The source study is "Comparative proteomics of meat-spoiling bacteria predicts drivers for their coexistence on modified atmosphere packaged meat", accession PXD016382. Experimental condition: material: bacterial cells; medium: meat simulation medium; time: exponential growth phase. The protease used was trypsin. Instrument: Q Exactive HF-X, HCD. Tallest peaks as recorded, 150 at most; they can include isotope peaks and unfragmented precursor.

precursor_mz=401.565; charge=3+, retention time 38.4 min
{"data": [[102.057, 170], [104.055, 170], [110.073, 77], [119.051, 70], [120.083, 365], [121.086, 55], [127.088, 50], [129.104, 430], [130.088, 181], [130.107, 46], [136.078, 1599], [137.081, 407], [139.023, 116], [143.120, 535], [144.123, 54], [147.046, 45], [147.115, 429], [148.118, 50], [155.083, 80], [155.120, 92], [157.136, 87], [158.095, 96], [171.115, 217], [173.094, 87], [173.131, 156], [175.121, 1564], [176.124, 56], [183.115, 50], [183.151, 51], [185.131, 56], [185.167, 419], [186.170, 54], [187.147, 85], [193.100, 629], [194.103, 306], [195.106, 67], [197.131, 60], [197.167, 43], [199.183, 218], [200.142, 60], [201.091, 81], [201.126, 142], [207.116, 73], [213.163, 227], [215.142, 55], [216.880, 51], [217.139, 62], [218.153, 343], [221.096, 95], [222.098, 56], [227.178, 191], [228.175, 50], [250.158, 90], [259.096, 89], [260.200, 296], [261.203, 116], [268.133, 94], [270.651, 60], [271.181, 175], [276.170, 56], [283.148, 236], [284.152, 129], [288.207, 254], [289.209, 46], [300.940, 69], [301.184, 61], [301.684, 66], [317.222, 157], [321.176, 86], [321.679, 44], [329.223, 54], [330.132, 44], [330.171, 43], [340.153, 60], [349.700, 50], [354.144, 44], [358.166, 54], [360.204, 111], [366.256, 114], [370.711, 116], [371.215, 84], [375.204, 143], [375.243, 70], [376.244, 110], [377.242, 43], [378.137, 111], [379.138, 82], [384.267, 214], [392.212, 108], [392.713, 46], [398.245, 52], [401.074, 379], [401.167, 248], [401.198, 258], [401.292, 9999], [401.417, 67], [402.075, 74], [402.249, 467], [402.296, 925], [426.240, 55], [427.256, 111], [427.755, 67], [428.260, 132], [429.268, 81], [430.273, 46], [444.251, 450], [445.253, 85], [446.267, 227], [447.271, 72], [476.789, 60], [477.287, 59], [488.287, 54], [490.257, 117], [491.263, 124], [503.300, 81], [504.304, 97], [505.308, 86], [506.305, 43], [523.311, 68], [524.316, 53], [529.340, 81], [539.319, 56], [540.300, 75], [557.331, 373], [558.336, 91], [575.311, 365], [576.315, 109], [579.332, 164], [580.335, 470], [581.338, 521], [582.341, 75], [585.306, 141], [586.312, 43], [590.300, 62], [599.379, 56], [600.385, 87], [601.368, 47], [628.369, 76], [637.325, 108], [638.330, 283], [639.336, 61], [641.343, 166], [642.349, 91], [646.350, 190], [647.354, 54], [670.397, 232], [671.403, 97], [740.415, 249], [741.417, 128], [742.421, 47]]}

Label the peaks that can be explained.
102.057 is imm(E) | 129.104 is y1-H2O | 130.088 is y1-NH3 | 130.107 is y1-H2O M+1 | 147.115 is y1 | 148.118 is y1 M+1 | 200.142 is y2-H2O | 201.126 is y2-NH3 | 218.153 is y2 | 228.175 is b2 | 317.222 is y3 | 329.223 is b3 | 426.240 is b4-H2O | 428.260 is y4-H2O | 444.251 is b4 | 445.253 is b4 M+1 | 446.267 is y4 | 447.271 is y4 M+1 | 529.340 is a5 | 557.331 is b5 | 558.336 is b5 M+1 | 575.311 is y5 | 576.315 is y5 M+1 | 628.369 is b6 | 646.350 is y6 | 647.354 is y6 M+1

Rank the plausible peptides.
KVTDLAEEVAK 99%

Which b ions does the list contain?
b2, b3, b4, b5 and b6.

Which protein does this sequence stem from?
Elongation factor Ts (tsf, A0ABS7V3T6, Leuconostoc gelidum), residues 278 to 288 (not unique: other genes encoding it, 1).

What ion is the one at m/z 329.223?
The annotation at m/z 329.223 is b3, which stands for the first 3 residues (KVT), charge 1+.

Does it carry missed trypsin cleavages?
The number of missed sites is 1: after K1.